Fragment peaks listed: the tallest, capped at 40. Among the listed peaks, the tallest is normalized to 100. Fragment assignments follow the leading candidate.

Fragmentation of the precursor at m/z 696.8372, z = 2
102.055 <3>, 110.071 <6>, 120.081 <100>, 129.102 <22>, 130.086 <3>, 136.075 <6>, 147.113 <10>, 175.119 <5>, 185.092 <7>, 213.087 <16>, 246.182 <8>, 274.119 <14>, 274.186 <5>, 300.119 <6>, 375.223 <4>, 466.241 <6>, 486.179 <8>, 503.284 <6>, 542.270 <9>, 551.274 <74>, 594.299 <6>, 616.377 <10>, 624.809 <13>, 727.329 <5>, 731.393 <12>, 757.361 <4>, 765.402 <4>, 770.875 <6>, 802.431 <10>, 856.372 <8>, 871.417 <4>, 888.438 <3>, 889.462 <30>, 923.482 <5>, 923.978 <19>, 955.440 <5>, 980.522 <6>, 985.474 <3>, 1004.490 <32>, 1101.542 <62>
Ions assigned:
  147.11 y1
  246.18 y2
  375.22 y3
  503.28 y4
  731.39 y6
  802.43 y7
  889.46 y8
  1004.49 y9
  1101.54 y10
  551.27 y10++
  624.81 y11++
  129.10 y1-H2O
  130.09 y1-NH3
  542.27 y10-H2O++
  274.12 b3-H2O
  185.09 internal-PD-CO
  213.09 internal-PD
  300.12 internal-PDS
  102.06 Imm-E
  120.08 Imm-F
Suggested sequence: GSFPDSADLQEVK
Certainty: confident
Mods: none
Theoretical neutral mass: 1391.6569 Da
Bonds covered: 10 of 12
From protein: beta-galactosidase (Amuc_0824, B2UQC2)
Protein's organism: Akkermansia muciniphila

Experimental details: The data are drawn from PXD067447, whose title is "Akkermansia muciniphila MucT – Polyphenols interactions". Organism of origin: Akkermansia muciniphila ATCC BAA-835. Sample details: strain: MucT (ATCC BAA-835); material: cells; medium: basal medium; treatment: vehicle control; time: 12 h. Proteolysis: trypsin. Fragmentation: HCD; instrument: Orbitrap Exploris 480.